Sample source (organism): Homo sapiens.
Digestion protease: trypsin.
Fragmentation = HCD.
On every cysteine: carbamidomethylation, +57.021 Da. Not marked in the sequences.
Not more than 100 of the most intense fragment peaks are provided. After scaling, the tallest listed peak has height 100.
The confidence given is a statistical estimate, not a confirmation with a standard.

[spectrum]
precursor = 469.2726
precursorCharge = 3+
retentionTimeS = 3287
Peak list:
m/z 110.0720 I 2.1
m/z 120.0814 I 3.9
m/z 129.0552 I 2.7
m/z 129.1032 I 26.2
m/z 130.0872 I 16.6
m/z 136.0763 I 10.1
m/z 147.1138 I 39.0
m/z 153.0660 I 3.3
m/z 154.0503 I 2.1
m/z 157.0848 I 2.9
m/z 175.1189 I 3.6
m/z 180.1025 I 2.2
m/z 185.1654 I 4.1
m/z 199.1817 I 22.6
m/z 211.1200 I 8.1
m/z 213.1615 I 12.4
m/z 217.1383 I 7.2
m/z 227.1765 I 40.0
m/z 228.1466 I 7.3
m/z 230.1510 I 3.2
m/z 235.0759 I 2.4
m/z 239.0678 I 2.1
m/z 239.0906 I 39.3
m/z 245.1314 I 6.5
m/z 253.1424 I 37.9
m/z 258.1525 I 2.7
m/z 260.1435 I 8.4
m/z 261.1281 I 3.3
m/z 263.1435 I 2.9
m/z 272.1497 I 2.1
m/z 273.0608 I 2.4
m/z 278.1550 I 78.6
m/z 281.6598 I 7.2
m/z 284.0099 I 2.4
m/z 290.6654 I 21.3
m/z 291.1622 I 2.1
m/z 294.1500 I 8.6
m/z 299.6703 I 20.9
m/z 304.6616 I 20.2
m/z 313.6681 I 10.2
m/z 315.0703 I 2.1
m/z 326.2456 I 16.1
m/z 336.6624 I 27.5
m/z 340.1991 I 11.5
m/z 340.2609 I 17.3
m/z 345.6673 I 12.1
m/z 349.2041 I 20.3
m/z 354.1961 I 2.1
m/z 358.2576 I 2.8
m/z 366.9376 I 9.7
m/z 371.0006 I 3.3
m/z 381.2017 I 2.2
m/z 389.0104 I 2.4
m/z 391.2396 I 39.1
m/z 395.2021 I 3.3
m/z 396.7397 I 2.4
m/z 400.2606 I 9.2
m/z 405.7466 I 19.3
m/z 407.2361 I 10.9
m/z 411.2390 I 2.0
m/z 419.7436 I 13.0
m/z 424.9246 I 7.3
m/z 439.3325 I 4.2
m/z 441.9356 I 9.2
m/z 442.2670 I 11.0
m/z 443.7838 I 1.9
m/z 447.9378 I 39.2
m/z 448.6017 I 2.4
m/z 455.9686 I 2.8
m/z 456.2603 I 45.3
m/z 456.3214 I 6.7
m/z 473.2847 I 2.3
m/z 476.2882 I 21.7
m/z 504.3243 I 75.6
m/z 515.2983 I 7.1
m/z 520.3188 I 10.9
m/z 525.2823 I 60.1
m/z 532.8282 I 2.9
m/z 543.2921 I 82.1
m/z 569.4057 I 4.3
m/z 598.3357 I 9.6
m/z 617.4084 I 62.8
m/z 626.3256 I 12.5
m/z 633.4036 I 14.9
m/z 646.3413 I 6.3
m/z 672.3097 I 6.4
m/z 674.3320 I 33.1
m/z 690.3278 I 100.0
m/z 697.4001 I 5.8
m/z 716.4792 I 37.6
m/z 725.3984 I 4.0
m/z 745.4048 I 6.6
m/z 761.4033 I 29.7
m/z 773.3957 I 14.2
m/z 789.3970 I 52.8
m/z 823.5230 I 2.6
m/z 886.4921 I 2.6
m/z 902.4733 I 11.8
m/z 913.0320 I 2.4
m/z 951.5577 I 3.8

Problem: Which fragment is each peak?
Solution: 147.1138: y1 +K, 278.1550: y2 +M, 391.2396: y3 +I, 504.3243: y4 +L, 617.4084: y5 +L, 716.4792: y6 +V, 228.1466: b2 +AR, 456.2603: b4 +LD, 543.2921: b5 +S, 272.1497: b5²⁺, 690.3278: b6 +M(ox), 345.6673: b6²⁺, 789.3970: b7 +V, 395.2021: b7²⁺, 902.4733: b8 +L, 129.1032: y1-H2O, 130.0872: y1-NH3, 260.1435: y2-H2O, 261.1281: y2-NH3, 211.1200: b2-NH3, 525.2823: b5-H2O, 263.1435: b5-H2O²⁺, 626.3256: b6-CH4SO, 336.6624: b6-H2O²⁺, 725.3984: b7-CH4SO, 515.2983: a5, 761.4033: a7, 447.9378: precursor-CH4SO³⁺, 185.1654: VL-CO internal, 199.1817: LL-CO internal, 213.1615: VL internal, 217.1383: IM-CO internal, 227.1765: LL internal, 235.0759: SM(ox) internal, 245.1314: IM internal, 326.2456: VLL internal, 340.2609: LLI internal, 439.3325: VLLI internal, 473.2847: M(ox)VLL internal

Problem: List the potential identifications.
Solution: ARLDSM(ox)VLLIMK (firm)

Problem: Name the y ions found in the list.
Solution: y1, y2, y3, y4, y5 and y6.